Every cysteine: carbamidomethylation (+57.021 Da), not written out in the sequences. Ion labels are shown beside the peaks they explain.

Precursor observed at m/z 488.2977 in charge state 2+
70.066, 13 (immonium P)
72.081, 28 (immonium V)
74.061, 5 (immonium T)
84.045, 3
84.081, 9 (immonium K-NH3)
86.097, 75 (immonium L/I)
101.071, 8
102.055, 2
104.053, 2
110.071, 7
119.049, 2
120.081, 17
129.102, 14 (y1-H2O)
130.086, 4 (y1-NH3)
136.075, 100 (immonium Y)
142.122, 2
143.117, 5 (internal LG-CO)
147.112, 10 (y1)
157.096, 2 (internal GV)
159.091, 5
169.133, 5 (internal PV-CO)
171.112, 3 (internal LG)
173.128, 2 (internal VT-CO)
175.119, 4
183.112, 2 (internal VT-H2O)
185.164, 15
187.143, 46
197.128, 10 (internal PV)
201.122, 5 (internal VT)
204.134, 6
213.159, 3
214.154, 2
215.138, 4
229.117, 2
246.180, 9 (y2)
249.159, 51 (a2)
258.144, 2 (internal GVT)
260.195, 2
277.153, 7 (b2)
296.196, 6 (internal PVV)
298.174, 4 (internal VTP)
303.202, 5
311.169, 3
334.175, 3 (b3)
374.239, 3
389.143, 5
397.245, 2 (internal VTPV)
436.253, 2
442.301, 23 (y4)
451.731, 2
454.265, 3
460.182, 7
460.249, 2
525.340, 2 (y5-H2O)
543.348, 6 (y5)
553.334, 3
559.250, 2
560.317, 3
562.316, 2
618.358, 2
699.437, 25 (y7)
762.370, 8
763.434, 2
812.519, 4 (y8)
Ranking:
- YLGVTPVVK [0.99]
Theoretical neutral mass: 974.5801 Da
Precursor mass error: +0.8 ppm
Backbone bonds with an ion: 7 of 8
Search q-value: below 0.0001
From protein: Carbamoyl-phosphate synthase (glutamine-hydrolyzing) (PTTT1_LOCUS19455, A0A8J9TBH4)
Location: 770-778
Organism: Phaeodactylum tricornutum
Order taken from the database: P6-V7

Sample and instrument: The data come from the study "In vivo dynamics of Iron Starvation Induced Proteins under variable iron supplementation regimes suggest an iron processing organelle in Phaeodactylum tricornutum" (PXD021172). Organism of origin: Phaeodactylum tricornutum. Sample details: material: cells. Protease for the digest: trypsin. Source instrument: Q Exactive Plus.